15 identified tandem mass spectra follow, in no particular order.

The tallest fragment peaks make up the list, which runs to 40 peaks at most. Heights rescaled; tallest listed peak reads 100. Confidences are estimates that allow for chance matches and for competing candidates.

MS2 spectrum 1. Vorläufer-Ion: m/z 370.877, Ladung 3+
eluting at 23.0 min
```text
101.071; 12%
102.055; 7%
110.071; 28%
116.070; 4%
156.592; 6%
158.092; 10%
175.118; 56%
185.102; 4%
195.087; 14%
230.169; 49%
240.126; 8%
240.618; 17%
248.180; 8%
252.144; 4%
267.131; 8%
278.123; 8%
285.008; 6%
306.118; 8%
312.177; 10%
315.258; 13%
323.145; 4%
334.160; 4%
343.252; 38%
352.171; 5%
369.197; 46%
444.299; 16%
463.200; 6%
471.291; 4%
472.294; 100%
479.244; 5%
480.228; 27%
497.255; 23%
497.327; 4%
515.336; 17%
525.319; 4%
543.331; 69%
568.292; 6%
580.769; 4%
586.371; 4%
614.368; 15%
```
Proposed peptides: {"(tmt)-LEAAQGHR": "99%"}
Formula: C44[13C]4H80N15[15N]O14 | Intensity explained: 89% | Taxon: Mus musculus | Order not fixed by the main ion series: none
Identified fragments: y1 175.118, y2 312.177, y2^2 156.592, y3 369.197, y3^2 185.102, y4 497.255, y5 568.292, b1 343.252, b2 472.294, b3 543.331, b4 614.368, y1-NH3 158.092, y3-NH3 352.171, y4-H2O 479.244, y4-NH3 480.228, y4-NH3^2 240.618, b3-H2O 525.319, a1 315.258, a2 444.299, a3 515.336, a4 586.371, int GH 195.087, int QGH 323.145, immonium Q 101.071, immonium E 102.055, immonium H 110.071, intact tag 230.169

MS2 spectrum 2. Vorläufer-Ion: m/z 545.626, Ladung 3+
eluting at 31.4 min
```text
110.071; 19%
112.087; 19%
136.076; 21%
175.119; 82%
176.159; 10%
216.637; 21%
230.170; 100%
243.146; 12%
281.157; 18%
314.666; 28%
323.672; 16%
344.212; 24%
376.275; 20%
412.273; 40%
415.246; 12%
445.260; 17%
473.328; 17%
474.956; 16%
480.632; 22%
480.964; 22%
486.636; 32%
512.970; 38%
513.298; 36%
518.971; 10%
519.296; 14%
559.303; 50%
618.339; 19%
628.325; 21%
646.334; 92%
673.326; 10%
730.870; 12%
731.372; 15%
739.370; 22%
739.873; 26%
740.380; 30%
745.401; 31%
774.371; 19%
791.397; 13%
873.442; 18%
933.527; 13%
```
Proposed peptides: {"(tmt)-NTNSVVTEETRR": "99%"}
Formula: C63[13C]4H116N21[15N]O25 | Intensity explained: 52% | Taxon: Mus musculus | Order not fixed by the main ion series: T7-E8, T10-R11
Identified fragments: y1 175.119, y3^2 216.637, y4^2 281.157, y6 791.397, b1 344.212, b2 445.260, b3 559.303, b4 646.334, b5 745.401, y5-NH3 673.326, y6-NH3 774.371, y7-NH3 873.442, b4-H2O 628.325, a4 618.339, immonium R-NH3 112.087, intact tag 230.170

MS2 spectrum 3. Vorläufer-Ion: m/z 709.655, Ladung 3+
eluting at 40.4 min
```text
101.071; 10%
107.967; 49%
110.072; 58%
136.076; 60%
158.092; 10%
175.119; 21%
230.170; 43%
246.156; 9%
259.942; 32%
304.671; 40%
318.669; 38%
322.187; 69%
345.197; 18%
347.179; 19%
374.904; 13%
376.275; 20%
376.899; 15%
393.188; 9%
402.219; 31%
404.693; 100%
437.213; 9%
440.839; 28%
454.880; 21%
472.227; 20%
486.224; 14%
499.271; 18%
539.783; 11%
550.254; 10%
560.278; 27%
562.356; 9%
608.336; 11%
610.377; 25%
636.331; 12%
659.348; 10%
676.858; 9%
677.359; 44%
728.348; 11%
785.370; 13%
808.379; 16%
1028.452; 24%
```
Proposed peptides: {"(tmt)-DGPHGDYQGGEGPGHDFR": "90%"}
Formula: C88[13C]4H128N27[15N]O31 | Intensity explained: 62% | Taxon: Mus musculus | Order not fixed by the main ion series: G9-E11, P13-H15
Identified fragments: y1 175.119, y2 322.187, y3 437.213, y6 728.348, y7 785.370, y7^2 393.188, y10 1028.452, b1 345.197, b2 402.219, b3 499.271, b4 636.331, b4^2 318.669, b5^2 347.179, b6 808.379, b6^2 404.693, b7^2 486.224, b8^2 550.254, y1-NH3 158.092, a4 608.336, immonium Q 101.071, immonium H 110.072, immonium Y 136.076, intact tag 230.170

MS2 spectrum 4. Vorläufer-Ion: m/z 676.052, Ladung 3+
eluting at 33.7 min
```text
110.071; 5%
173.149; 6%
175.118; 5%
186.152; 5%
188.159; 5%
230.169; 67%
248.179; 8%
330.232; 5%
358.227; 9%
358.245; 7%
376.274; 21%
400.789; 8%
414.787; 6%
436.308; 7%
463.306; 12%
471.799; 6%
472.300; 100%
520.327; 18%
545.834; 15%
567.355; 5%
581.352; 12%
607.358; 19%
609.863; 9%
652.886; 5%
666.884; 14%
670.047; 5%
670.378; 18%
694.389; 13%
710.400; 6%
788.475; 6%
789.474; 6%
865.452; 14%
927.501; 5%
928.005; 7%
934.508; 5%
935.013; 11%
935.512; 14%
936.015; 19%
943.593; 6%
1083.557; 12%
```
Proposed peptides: {"(tmt)-QK(tmt)LDFAGNSSGSK(tmt)": "99%"}
Formula: C80[13C]12H151N20[15N]3O27 | Intensity explained: 74% | Taxon: Mus musculus | Order not fixed by the main ion series: none
Identified fragments: y1 376.274, y2 463.306, y3 520.327, y4 607.358, y5 694.389, y7 865.452, y9 1083.557, b1 358.227, b2^2 358.245, b3^2 414.787, b4 943.593, b4^2 472.300, b5^2 545.834, b6^2 581.352, b7^2 609.863, b8^2 666.884, b9^2 710.400, a1 330.232, precursor-H2O^3 670.047, precursor-NH3^3 670.378, intact tag 230.169

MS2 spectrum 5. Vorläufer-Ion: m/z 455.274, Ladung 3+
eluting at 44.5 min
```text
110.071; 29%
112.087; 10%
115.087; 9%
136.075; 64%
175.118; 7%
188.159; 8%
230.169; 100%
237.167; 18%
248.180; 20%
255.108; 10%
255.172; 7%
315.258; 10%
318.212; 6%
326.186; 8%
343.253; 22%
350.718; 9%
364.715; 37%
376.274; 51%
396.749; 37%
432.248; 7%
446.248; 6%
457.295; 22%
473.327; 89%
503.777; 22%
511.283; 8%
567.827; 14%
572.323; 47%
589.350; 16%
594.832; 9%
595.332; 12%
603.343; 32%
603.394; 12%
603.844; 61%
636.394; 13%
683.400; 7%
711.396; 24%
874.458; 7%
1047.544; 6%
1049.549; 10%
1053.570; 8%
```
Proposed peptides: {"(tmt)-LNDRYPK(tmt)": "99%"}
Formula: C56[13C]8H104N14[15N]2O16 | Intensity explained: 63% | Order not fixed by the main ion series: none
Identified fragments: y1 376.274, y2 473.327, y2^2 237.167, y3 636.394, y4^2 396.749, y6^2 511.283, b1 343.253, b2 457.295, b3 572.323, b4^2 364.715, b5^2 446.248, b4-NH3 711.396, b5-NH3 874.458, a1 315.258, immonium R-NH3 112.087, immonium Y 136.075, intact tag 230.169

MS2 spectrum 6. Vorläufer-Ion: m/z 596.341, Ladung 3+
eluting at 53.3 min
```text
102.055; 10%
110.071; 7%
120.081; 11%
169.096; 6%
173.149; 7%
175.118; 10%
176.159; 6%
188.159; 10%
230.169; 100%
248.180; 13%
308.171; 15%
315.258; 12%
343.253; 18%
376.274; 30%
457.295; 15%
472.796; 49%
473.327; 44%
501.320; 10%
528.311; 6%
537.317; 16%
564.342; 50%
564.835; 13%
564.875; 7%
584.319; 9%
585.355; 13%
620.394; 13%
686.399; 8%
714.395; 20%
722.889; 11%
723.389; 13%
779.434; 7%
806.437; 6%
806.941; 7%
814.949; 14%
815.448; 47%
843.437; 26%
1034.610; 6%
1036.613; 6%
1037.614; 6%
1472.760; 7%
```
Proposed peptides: {"(tmt)-LNQEEPARFPK(tmt)": "99%"}
Formula: C75[13C]8H133N19[15N]2O22 | Intensity explained: 70% | Taxon: Mus musculus | Order not fixed by the main ion series: P6-R8
Identified fragments: y1 376.274, y2 473.327, y3 620.394, y6^2 472.796, y7^2 537.317, y10^2 722.889, b1 343.253, b2 457.295, b3 585.355, b4 714.395, b5 843.437, b8^2 584.319, y7-H2O^2 528.311, a1 315.258, a4 686.399, a5 815.448, int PA 169.096, immonium E 102.055, immonium F 120.081, intact tag 230.169, y10^2 M+1 723.389

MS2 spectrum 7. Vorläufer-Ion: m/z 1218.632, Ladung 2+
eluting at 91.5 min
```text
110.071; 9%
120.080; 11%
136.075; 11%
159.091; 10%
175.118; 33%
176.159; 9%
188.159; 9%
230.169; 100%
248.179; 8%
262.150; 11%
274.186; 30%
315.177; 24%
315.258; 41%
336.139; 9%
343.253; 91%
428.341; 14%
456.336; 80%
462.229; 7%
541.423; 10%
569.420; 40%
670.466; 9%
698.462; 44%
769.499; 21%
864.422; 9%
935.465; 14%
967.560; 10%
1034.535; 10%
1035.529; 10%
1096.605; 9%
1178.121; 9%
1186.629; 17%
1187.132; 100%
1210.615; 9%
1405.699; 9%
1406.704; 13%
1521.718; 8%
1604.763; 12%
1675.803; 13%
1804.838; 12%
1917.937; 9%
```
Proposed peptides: {"(tmt)-LLLEAM(ox)DELEVAFNNTNVR": "99%"}
Formula: C103[13C]4H175N26[15N]O35S | Intensity explained: 68% | Taxon: Mus musculus | Order not fixed by the main ion series: M6-D7, E8-E10, F13-N17
Identified fragments: y1 175.118, y2 274.186, y7 864.422, y8 935.465, y9 1034.535, y12 1405.699, b1 343.253, b2 456.336, b3 569.420, b4 698.462, b5 769.499, b7-CH4SO 967.560, b8-CH4SO 1096.605, a1 315.258, a2 428.341, a3 541.423, a4 670.466, precursor-CH4SO^2 1186.629, immonium F 120.080, intact tag 230.169, y12 M+1 1406.704

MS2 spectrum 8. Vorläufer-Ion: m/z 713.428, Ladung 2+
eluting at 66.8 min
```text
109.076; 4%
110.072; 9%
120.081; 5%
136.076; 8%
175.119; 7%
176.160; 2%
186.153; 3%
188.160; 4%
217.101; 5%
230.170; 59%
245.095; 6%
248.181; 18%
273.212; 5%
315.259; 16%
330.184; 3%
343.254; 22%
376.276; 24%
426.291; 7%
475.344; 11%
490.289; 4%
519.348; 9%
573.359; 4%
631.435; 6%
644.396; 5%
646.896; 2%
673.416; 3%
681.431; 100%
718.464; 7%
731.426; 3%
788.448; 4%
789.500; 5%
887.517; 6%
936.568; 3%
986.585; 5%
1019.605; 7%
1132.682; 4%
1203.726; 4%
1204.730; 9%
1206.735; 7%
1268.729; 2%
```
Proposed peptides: {"(tmt)-LM(ox)FASGVVK(tmt)": "99%"}
Formula: C60[13C]8H114N12[15N]2O16S | Intensity explained: 72% | Taxon: Mus musculus | Order not fixed by the main ion series: G6-V7
Identified fragments: y1 376.276, y2 475.344, y4 631.435, y5 718.464, y6 789.500, y7 936.568, b1 343.254, b2 490.289, y8-CH4SO 1019.605, b2-CH4SO 426.291, b3-CH4SO 573.359, b4-CH4SO 644.396, b5-CH4SO 731.426, b6-CH4SO 788.448, b7-CH4SO 887.517, b8-CH4SO 986.585, a1 315.259, precursor-CH4SO^2 681.431, immonium F 120.081, intact tag 230.170

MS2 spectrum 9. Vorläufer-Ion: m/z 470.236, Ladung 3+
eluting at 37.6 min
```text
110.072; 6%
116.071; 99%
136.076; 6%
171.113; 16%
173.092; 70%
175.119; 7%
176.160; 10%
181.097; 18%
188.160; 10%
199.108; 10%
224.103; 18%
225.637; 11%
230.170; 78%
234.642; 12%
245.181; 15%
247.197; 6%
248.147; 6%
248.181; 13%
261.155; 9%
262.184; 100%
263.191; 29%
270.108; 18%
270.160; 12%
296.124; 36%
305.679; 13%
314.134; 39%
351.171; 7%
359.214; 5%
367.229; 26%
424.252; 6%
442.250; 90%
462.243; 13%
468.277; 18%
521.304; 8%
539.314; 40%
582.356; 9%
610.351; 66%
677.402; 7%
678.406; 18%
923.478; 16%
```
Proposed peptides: {"(tmt)-HTAAPTDPTDGP": "99%"}
Formula: C57[13C]4H94N15[15N]O22 | Intensity explained: 65% | Taxon: Mus musculus | Order not fixed by the main ion series: P5-D7, P8-D10
Identified fragments: y1 116.071, y2 173.092, b1 367.229, b2 468.277, b2^2 234.642, b3 539.314, b3^2 270.160, b4 610.351, b4^2 305.679, b7 923.478, b7^2 462.243, y3-H2O 270.108, b2-H2O^2 225.637, b3-H2O 521.304, b3-H2O^2 261.155, a4 582.356, int PT-CO 171.113, int PT-H2O 181.097, int PT 199.108, int PTD-H2O 296.124, int PTD 314.134, immonium H 110.072, intact tag 230.170

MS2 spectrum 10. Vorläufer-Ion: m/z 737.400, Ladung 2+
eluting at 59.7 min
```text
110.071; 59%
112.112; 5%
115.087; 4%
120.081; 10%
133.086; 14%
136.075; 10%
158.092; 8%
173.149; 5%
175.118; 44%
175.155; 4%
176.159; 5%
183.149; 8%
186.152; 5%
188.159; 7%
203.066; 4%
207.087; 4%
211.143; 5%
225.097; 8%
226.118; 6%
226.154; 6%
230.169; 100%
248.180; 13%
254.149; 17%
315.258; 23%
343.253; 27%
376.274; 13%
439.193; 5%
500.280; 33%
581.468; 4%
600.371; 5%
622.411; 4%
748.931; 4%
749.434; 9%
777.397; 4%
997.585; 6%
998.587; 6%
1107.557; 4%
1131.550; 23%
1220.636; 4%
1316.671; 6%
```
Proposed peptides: {"(tmt)-LPQENFNNLR": "90%"}
Formula: C62[13C]4H105N18[15N]O19 | Intensity explained: 45% | Order not fixed by the main ion series: P2-E4, N5-L9
Identified fragments: y1 175.118, y6 777.397, y9 1131.550, b1 343.253, y1-NH3 158.092, a1 315.258, immonium F 120.081, intact tag 230.169

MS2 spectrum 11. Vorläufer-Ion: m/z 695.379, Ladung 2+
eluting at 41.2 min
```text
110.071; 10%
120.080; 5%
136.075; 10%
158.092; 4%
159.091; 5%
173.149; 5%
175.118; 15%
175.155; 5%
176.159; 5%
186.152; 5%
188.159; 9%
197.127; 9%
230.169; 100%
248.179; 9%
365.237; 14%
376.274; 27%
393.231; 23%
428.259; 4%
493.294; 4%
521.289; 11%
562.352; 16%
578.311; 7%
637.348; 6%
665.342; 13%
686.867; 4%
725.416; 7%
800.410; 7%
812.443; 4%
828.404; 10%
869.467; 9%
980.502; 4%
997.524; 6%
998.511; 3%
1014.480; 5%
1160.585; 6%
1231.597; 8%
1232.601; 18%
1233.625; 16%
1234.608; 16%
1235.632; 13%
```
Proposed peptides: {"(tmt)-YQGSYWK(tmt)": "99%"}
Formula: C61[13C]8H98N12[15N]2O16 | Intensity explained: 64% | Taxon: Mus musculus | Order not fixed by the main ion series: none
Identified fragments: y1 376.274, y2 562.352, y3 725.416, y4 812.443, y5 869.467, y6 997.524, b1 393.231, b2 521.289, b3 578.311, b4 665.342, b5 828.404, b6 1014.480, y6-NH3 980.502, a1 365.237, a2 493.294, a4 637.348, a5 800.410, precursor-NH3^2 686.867, immonium Y 136.075, immonium W 159.091, intact tag 230.169

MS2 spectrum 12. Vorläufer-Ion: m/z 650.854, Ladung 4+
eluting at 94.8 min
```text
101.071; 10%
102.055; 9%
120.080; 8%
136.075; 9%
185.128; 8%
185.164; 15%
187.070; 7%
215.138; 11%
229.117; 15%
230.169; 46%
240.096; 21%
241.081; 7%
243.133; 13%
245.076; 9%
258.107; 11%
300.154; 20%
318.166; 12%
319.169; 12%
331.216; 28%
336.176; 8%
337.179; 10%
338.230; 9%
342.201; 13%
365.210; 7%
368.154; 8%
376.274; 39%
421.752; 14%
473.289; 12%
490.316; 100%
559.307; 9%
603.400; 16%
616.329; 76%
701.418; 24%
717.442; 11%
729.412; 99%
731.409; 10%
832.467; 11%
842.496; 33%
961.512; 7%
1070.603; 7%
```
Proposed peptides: {"(tmt)-TPMGIILDALEQQEDNINK(tmt)": "99%"}
Formula: C107[13C]8H192N26[15N]2O37S | Intensity explained: 84% | Taxon: Mus musculus | Order not fixed by the main ion series: P2-M3, L7-D8, A9-Q13
Identified fragments: y1 376.274, y2 490.316, y3 603.400, y4 717.442, y5 832.467, y6 961.512, b1 331.216, b3 559.307, b4 616.329, b5 729.412, b6 842.496, b8 1070.603, y2-NH3 473.289, a5 701.418, int AL 185.128, int DA 187.070, int LE-CO 215.138, int LD 229.117, int EQ-H2O 240.096, int LE 243.133, int ED 245.076, int EQ 258.107, int LDA 300.154, int ILD 342.201, immonium Q 101.071, immonium E 102.055, intact tag 230.169

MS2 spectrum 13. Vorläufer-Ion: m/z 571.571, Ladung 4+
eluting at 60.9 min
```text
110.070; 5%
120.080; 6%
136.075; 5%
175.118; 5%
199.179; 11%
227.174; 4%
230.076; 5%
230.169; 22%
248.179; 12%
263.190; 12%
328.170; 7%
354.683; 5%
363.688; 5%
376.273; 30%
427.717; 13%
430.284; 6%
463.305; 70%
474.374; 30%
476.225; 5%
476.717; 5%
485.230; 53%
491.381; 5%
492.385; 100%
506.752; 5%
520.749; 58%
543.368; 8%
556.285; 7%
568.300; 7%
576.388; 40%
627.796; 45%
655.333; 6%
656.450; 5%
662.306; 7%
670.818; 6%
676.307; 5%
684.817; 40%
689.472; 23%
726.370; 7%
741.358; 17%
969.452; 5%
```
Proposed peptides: {"(tmt)-SNHSAQDAVDNLLLLSK(tmt)": "99%"}
Formula: C93[13C]8H169N25[15N]2O32 | Intensity explained: 69% | Taxon: Mus musculus | Order not fixed by the main ion series: S1-H3, V9-D10
Identified fragments: y1 376.273, y2 463.305, y3 576.388, y4 689.472, b3 568.300, b4 655.333, b4^2 328.170, b5 726.370, b5^2 363.688, b6^2 427.717, b7 969.452, b7^2 485.230, b8^2 520.749, b10^2 627.796, b11^2 684.817, b12^2 741.358, b5-H2O^2 354.683, b7-H2O^2 476.225, b7-NH3^2 476.717, b11-NH3^2 676.307, int LL-CO 199.179, int LL 227.174, int DN 230.076, immonium H 110.070, intact tag 230.169

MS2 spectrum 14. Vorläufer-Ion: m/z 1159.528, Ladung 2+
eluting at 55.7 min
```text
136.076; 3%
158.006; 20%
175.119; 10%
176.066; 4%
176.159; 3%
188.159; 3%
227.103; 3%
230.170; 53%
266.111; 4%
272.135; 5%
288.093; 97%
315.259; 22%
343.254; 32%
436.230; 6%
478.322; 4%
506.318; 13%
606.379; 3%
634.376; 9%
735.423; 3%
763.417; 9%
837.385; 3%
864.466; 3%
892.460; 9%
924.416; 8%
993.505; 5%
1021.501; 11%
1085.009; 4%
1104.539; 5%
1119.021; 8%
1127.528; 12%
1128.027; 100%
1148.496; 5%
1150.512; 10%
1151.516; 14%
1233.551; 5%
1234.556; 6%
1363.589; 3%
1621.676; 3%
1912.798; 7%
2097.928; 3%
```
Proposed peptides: {"(tmt)-IYQEEEM(ox)PESGAGSEFNR": "90%"}
Formula: C95[13C]4H149N24[15N]O37S | Intensity explained: 50% | Taxon: Mus musculus | Order not fixed by the main ion series: P8-E9, G11-E15, F16-N17
Identified fragments: y1 175.119, y3 436.230, y8 837.385, y9 924.416, y11 1150.512, b1 343.254, b2 506.318, b3 634.376, b4 763.417, b5 892.460, b6 1021.501, y2-NH3 272.135, y12-CH4SO 1233.551, b7-CH4SO 1104.539, b7-NH3 1151.516, a1 315.259, a2 478.322, a3 606.379, a4 735.423, a5 864.466, a6 993.505, precursor-CH4SO^2 1127.528, immonium Y 136.076, intact tag 230.170, y12-CH4SO M+1 1234.556

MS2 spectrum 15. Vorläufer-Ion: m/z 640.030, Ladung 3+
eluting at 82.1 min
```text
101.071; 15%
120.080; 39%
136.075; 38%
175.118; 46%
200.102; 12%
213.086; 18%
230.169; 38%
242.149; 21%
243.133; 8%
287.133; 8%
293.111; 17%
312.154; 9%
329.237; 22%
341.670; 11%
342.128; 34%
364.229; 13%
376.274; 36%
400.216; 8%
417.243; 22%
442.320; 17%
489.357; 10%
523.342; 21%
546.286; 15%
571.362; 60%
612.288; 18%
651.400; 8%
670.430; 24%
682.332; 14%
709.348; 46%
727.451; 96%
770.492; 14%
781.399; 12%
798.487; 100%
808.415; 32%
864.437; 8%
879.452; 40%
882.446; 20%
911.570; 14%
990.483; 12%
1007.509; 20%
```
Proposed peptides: {"(tmt)-VLEVGALQAVYELER": "99%"}
Formula: C84[13C]4H145N20[15N]O26 | Intensity explained: 73% | Order not fixed by the main ion series: L13-E14
Identified fragments: y1 175.118, y3 417.243, y4 546.286, y5 709.348, y6 808.415, y7 879.452, y8 1007.509, b1 329.237, b2 442.320, b3 571.362, b4 670.430, b5 727.451, b6 798.487, b7 911.570, y2-NH3 287.133, y3-NH3 400.216, y8-NH3 990.483, a6 770.492, int QA 200.102, int LQ 242.149, int LE 243.133, int YE 293.111, immonium Q 101.071, immonium Y 136.075, intact tag 230.169

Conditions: The sample was taken from Mus musculus. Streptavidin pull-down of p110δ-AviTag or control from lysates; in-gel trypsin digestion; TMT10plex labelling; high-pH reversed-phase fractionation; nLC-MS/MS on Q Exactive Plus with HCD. Sample details: material: CD4+ T cell blasts; extract: streptavidin affinity purification; mixed: p110δ-AviTag vs control pull-down, unstimulated vs TCR-stimulated. The proteins underwent trypsin digestion. These are HCD spectra acquired on Q Exactive Plus.